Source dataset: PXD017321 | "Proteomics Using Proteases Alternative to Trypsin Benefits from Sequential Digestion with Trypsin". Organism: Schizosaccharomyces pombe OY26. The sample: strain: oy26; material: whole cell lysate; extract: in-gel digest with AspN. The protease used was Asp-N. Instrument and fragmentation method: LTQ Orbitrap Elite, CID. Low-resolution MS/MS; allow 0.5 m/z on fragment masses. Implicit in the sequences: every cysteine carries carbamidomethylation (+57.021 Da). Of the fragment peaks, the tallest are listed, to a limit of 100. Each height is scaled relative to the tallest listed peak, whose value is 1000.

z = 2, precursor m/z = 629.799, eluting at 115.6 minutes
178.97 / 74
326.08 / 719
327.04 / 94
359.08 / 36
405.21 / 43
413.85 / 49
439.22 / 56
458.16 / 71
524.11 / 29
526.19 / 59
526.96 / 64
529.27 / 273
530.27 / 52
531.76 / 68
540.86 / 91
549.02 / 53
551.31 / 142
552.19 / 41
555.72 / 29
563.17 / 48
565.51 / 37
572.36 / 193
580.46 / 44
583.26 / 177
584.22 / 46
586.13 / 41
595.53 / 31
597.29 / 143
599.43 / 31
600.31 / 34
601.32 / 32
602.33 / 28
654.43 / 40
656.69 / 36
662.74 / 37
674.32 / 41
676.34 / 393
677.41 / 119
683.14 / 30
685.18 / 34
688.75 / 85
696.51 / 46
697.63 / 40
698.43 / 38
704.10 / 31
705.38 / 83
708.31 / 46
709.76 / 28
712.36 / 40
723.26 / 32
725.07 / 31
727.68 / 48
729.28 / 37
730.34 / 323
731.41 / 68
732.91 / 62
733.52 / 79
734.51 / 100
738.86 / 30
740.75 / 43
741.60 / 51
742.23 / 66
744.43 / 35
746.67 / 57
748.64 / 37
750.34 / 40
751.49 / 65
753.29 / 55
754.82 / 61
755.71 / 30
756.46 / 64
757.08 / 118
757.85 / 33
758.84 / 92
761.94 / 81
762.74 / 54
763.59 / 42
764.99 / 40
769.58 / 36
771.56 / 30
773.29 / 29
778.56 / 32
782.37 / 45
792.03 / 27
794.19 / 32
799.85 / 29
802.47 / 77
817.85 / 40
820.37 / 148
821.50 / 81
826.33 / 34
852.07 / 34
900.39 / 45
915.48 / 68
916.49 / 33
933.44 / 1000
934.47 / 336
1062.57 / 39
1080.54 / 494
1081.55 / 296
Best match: DSRGLFGSIFC
Reliability: 99%
Modifications: only the fixed ones
Formula: C55H83N15O17S
Monoisotopic mass: 1257.5812 Da
Cleavages seen: 8 of 10
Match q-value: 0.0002
Source protein: Ubiquitin-activating enzyme E1 1 (ptr3, O94609)
Location: 154-164
Peaks accounted for:
y1: 178.97
y2: 326.08
b3: 359.08
y3: 439.22
y4: 526.19
b5: 529.27
b5 iso1: 530.27
b10++: 540.86
y10++: 572.36
y5: 583.26
y5 iso1: 584.22
b6: 676.34
b6 iso1: 677.41
a7: 705.38
y6-H2O: 712.36
y6: 730.34
y6 iso1: 731.41
b8-H2O: 802.47
b8: 820.37
b8 iso1: 821.50
y8: 900.39
b9-H2O: 915.48
b9: 933.44
b9 iso1: 934.47
b10-H2O: 1062.57
b10: 1080.54
b10 iso1: 1081.55